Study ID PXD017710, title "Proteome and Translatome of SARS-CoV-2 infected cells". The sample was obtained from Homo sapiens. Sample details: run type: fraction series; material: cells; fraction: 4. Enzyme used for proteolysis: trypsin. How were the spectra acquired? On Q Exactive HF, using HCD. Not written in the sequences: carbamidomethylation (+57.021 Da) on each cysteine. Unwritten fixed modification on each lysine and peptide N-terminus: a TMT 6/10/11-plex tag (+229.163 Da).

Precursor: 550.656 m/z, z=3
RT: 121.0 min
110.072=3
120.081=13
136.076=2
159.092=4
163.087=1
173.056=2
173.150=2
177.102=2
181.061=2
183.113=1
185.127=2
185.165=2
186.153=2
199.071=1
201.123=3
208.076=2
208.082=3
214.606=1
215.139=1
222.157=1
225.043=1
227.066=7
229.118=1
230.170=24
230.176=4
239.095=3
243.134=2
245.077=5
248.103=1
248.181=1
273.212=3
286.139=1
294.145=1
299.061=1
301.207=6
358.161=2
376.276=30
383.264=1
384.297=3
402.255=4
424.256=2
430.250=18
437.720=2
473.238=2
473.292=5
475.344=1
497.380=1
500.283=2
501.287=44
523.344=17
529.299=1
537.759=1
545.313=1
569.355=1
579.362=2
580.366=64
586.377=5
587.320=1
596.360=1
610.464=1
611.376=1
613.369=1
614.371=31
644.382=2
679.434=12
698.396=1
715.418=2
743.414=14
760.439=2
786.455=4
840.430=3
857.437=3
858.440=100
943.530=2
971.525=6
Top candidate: AEALEDLVGFK (prob. 0.99)
Molecular formula: C70[13C]8H126N14[15N]2O22; Bond coverage: 10 of 10; Organism: Homo sapiens; Order taken from the database: none
Annotated peaks: 858.440 (b6), 580.366 (y3), 501.287 (b3), 614.371 (b4), 376.276 (y1), 230.170 (tag ion), 430.250 (b2), 523.344 (y2), 743.414 (b5), 120.081 (imm(F)), 679.434 (y4), 227.066 (int. ED-H2O), 301.207 (b1), 971.525 (b7), 473.292 (a3), 245.077 (int. ED), 586.377 (a4), 402.255 (a2), 201.123 (int. DL-CO), 273.212 (a1), 840.430 (b6-H2O), 715.418 (a5), 943.530 (a7), 243.134 (int. LE), 358.161 (int. LED), 185.127 (int. AL), 215.139 (int. LE-CO), 229.118 (int. DL), 596.360 (b4-H2O)